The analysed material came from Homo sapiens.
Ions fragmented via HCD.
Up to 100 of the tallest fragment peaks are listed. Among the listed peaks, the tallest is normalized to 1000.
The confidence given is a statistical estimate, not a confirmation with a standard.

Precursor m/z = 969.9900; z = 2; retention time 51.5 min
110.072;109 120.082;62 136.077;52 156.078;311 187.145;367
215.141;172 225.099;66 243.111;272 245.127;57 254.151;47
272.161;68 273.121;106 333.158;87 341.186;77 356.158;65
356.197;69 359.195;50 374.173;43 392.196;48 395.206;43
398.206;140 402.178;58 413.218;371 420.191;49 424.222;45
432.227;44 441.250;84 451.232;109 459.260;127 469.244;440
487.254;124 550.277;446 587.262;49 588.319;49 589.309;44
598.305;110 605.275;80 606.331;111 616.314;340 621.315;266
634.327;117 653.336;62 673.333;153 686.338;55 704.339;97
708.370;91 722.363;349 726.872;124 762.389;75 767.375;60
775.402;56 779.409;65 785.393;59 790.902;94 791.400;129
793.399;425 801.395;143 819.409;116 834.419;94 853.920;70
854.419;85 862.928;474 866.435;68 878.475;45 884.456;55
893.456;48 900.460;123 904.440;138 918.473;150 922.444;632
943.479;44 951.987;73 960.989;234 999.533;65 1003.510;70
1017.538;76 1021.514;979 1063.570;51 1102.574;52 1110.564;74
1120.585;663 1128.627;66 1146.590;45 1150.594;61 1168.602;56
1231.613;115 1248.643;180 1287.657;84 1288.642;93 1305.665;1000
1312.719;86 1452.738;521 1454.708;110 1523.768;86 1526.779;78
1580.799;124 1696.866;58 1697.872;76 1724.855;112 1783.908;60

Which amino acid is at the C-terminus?
Histidine [H].

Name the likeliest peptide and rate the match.
#1 TLGSGAFGQVVEATAHGLSH (0.99)

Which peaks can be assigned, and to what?
1305.67 y13, 1021.51 y10, 1120.59 y11, 922.44 y9, 1452.74 y14, 862.93 y18²⁺, 550.28 y5, 469.24 b6-H2O, 793.40 y8, 413.22 y4, 187.15 a2, 722.36 y7, 616.31 b7-H2O, 156.08 y1, 243.11 y2, 621.32 y6, 960.99 precursor-H2O²⁺, 1248.64 y12, 215.14 b2, 673.33 b8-H2O, 918.47 b10, 801.40 b9-H2O, 398.21 b5-H2O, 904.44 y9-H2O, 791.40 y16²⁺ M+1, 459.26 a6, 487.25 b6, 726.87 y14²⁺, 1580.80 y16, 900.46 b10-H2O, 634.33 b7, 819.41 b9, 1231.61 y12-NH3, 1724.86 y18, 606.33 a7, 110.07 imm(H), 273.12 int(GSGA), 834.42 y17²⁺, 790.90 y16²⁺, 1288.64 y13-NH3, 333.16 int(FGQ), 1523.77 y15, 854.42 y18-NH3²⁺, 1287.66 y13-H2O, 1526.78 b16, 341.19 b4-H2O, 1697.87 b18 M+1, 1017.54 b11, 762.39 y15²⁺, 853.92 y18-H2O²⁺, 1003.51 y10-H2O, 356.20 y3, 272.16 b3, 225.10 y2-H2O, 999.53 b11-H2O, 653.34 y13²⁺, 120.08 imm(F), 1783.91 b19, 1696.87 b18, 1102.57 y11-H2O, 359.20 b4, 254.15 b3-H2O, 1146.59 b12, 432.23 int(FGQV), 395.21 y4-H2O

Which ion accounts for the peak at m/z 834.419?
The signal at m/z 834.419 is annotated y17²⁺: the last 17 residues (SGAFGQVVEATAHGLSH), charge 2+.

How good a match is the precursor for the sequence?
Theoretical m/z 969.9870; mass error +3.0 ppm.